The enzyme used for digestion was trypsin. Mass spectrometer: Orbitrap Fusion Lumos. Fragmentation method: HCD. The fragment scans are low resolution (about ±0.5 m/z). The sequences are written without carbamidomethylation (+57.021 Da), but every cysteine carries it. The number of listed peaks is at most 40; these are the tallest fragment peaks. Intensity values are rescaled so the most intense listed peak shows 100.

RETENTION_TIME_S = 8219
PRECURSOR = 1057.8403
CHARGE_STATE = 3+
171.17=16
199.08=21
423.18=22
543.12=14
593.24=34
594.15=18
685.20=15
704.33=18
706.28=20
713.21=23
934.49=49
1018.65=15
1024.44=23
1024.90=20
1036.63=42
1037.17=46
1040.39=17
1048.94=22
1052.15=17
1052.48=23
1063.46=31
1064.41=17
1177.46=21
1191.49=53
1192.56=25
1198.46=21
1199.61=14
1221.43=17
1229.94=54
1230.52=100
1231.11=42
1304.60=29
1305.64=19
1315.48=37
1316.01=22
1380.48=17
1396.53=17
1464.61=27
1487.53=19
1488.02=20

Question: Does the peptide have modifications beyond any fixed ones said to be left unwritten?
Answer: Yes, as follows: oxidation on M12.

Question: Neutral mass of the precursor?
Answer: The calculation (m/z − 1.00728) × 3 returns 3170.499 Da.

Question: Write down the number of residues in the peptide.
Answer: It has 28 residues.

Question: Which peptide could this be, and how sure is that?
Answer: TPSQEGLPLEHM(+15.99)AGDQCIQEDLLGLTFR - firm

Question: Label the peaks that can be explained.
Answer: 423.18 is y3 | 593.24 is y5 | 706.28 is y6 | 1063.46 is y9 | 1191.49 is y10 | 1304.60 is y11 | 1230.52 is y21++ | 1315.48 is y23++ | 1487.53 is y26++ | 199.08 is b2 | 543.12 is b5 | 713.21 is b7 | 1052.48 is b10 | 704.33 is b13++ | 1177.46 is b21++ | 685.20 is a7 | 934.49 is y8 or b17++ | 1024.44 is a10 or y27+++ | 1464.61 is y12 or b14 | 1064.41 is y9 iso1 | 1192.56 is y10 iso1 | 1305.64 is y11 iso1